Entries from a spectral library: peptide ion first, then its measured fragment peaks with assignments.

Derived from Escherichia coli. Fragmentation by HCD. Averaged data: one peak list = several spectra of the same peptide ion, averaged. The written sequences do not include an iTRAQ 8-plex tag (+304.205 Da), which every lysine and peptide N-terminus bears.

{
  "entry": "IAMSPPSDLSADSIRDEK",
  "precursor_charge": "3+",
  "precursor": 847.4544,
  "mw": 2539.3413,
  "data": [[201.183,1.000],[418.295,1.000,"b1"],[219.193,0.772],[917.480,0.585,"y14++"],[305.209,0.539,"tag ion"],[489.332,0.481,"b2"],[392.241,0.430],[205.191,0.409],[147.109,0.393],[145.100,0.371],[143.100,0.347],[451.317,0.316,"y1"],[565.361,0.311],[223.201,0.309],[203.185,0.299],[221.195,0.274],[149.117,0.272],[139.087,0.262],[707.407,0.251,"b4"],[548.370,0.247],[157.098,0.222],[166.102,0.214],[1118.577,0.212],[374.231,0.212],[163.111,0.211],[145.110,0.200],[526.307,0.200,"y6++"],[1062.036,0.187,"y17++"],[680.388,0.180],[141.094,0.179],[141.102,0.172],[390.299,0.157,"a1"],[1302.743,0.140],[259.094,0.136],[869.449,0.135,"y13++ iso1"],[1391.775,0.134],[323.222,0.130],[1736.850,0.124,"y13"],[165.118,0.123],[580.357,0.121,"y2"],[1051.598,0.121,"y6"],[163.098,0.121],[376.246,0.119],[719.895,0.119,"y10++ iso1"],[159.104,0.119],[719.396,0.117,"y10++"],[708.402,0.116,"b4 iso1"],[397.172,0.115,"internal PPSD"],[143.110,0.112],[261.123,0.112],[267.063,0.111],[1389.755,0.110],[868.942,0.105,"y13++"],[1103.578,0.101,"b8"],[747.397,0.101],[247.112,0.099],[960.981,0.098,"y15++"],[1027.015,0.097],[689.391,0.095,"b4-H2O"],[161.111,0.095],[1161.592,0.090],[104.053,0.089,"M immonium"],[1529.727,0.085],[908.450,0.076,"y14-H2O++"]]
}
ID confidence: 99%

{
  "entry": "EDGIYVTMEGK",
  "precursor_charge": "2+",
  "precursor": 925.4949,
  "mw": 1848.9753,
  "data": [[549.283,1.000,"b2"],[201.185,0.948],[219.195,0.619],[434.255,0.618,"b1"],[719.390,0.524,"b4"],[882.454,0.483,"b5"],[606.305,0.427,"b3"],[508.340,0.422,"y2"],[205.192,0.371],[1545.777,0.351],[203.185,0.329],[981.523,0.299,"b6"],[691.394,0.283,"a4"],[869.473,0.274,"y5"],[147.110,0.269],[223.202,0.267],[143.101,0.261],[305.211,0.244,"tag ion"],[145.101,0.241],[1301.717,0.239,"y9"],[221.196,0.230],[451.322,0.226,"y1"],[145.111,0.208],[149.117,0.208],[139.088,0.193],[1131.605,0.180,"y7"],[136.077,0.171,"Y immonium"],[166.103,0.158],[141.094,0.148],[637.384,0.147,"y3"],[768.424,0.138,"y4"],[1064.558,0.129,"b7-H2O"],[1082.571,0.129,"b7"],[163.112,0.124],[141.103,0.122],[323.223,0.120],[968.542,0.118,"y6"],[1342.651,0.112,"b9"],[1416.721,0.110],[161.112,0.104],[157.098,0.099],[163.099,0.092],[854.459,0.087,"a5"],[165.119,0.074],[143.111,0.072],[188.112,0.071],[1631.796,0.070],[159.105,0.069],[406.260,0.067,"a1"],[1528.779,0.062],[916.492,0.061,"precursor-H2O++"],[1527.773,0.058],[1707.886,0.057],[104.054,0.057,"M immonium"],[401.188,0.054],[548.283,0.053],[953.525,0.053,"a6"],[286.142,0.049,"internal DGI"],[1689.871,0.047],[1705.892,0.047],[1038.554,0.046],[718.391,0.046],[188.153,0.045],[290.155,0.045]]
}
ID confidence: 99%